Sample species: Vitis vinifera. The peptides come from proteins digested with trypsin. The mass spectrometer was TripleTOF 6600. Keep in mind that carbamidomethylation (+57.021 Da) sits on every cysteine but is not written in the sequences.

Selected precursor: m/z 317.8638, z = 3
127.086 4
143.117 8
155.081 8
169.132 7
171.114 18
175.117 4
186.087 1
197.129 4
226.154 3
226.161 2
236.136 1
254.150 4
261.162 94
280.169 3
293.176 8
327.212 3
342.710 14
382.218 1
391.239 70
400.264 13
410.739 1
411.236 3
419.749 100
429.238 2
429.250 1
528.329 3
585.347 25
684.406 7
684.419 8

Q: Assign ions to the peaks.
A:
* 175.117 = y1 +R
* 400.264 = y3 +PK
* 528.329 = y4 +Q
* 585.347 = y5 +G
* 293.176 = y5²⁺
* 684.419 = y6 +V
* 342.710 = y6²⁺
* 391.239 = y7²⁺ +P
* 261.162 = y7³⁺
* 419.749 = y8²⁺ +G
* 280.169 = y8³⁺
* 171.114 = b2 +LG
* 411.236 = y8-NH3²⁺
* 143.117 = a2
* 127.086 = int(GP-CO)
* 155.081 = int(GP)
* 169.132 = int(PV-CO)
* 186.087 = int(GQ)
* 197.129 = int(PV)
* 226.154 = int(PK)
* 254.150 = int(GPV)

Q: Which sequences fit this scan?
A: LGPVGQPKR
Conf.: almost certain, 99%